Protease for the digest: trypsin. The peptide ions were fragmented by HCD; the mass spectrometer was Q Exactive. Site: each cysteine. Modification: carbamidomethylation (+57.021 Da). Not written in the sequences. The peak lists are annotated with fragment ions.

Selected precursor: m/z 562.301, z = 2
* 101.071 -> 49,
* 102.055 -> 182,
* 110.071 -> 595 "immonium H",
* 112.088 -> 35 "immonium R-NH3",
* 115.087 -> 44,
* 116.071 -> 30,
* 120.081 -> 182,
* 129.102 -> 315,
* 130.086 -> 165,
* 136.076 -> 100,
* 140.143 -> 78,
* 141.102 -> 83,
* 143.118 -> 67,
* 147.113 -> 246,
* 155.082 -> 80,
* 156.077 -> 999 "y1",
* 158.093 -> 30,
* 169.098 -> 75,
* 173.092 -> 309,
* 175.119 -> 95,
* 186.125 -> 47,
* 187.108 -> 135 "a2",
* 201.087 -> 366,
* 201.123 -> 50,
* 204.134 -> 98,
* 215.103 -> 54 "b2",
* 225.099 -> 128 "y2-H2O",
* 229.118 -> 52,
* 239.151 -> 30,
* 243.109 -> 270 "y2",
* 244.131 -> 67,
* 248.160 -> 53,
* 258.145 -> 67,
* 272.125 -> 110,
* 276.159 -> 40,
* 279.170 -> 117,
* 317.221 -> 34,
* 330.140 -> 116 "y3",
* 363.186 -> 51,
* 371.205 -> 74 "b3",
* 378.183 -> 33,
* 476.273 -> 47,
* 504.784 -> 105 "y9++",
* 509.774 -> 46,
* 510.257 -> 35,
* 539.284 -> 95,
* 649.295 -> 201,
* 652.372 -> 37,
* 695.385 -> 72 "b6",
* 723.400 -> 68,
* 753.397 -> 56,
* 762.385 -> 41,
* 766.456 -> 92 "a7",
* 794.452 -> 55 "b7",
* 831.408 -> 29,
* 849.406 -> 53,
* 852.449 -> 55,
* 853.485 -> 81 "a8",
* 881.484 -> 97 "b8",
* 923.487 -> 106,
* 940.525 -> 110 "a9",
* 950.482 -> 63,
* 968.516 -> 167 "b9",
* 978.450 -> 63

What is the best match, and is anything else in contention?
DVRPINVSSH (90%)